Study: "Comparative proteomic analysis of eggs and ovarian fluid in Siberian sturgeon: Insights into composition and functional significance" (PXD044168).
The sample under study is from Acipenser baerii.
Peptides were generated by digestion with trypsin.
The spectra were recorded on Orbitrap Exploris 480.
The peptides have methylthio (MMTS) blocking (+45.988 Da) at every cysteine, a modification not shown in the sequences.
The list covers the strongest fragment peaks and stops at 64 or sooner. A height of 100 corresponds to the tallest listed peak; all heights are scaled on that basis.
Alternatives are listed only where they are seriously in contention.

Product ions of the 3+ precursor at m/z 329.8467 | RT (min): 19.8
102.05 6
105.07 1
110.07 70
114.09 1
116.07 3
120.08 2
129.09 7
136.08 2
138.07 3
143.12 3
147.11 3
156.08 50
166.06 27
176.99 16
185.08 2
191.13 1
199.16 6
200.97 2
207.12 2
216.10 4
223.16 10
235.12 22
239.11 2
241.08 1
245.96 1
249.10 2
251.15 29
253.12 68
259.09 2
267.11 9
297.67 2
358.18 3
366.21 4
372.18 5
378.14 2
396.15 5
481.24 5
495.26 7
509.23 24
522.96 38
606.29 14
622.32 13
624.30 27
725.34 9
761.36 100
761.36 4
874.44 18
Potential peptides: {"LIHQ(deam)ELPH": "very strong, 99%"}
Calculated monoisotopic mass: 986.5185 Da | Precursor error: -0.3 ppm | Share of listed intensity explained: 67% | Bond coverage: 6 of 7 | Neutral mass: 986.518 Da
Assigned peaks: imm(E) (102.05) | imm(H) (110.07) | y_1-H2O (138.07) | y_1 (156.08) | internal-IH-CO (223.16) | y_2-H2O (235.12) | internal-HQ(deam)-CO (239.11) | internal-Q(deam)E-H2O (241.08) | internal-IH (251.15) | internal-Q(deam)E (259.09) | internal-HQ(deam) (267.11) | y_3 (366.21) | y_6-H2O^2 (372.18) | internal-HQ(deam)E-H2O (378.14) | internal-HQ(deam)E (396.15) | y_4 (495.26) | internal-IHQ(deam)E (509.23) | y_5-H2O (606.29) | b_5 (622.32) | y_5 (624.30) | y_6 (761.36) | y_7 (874.44)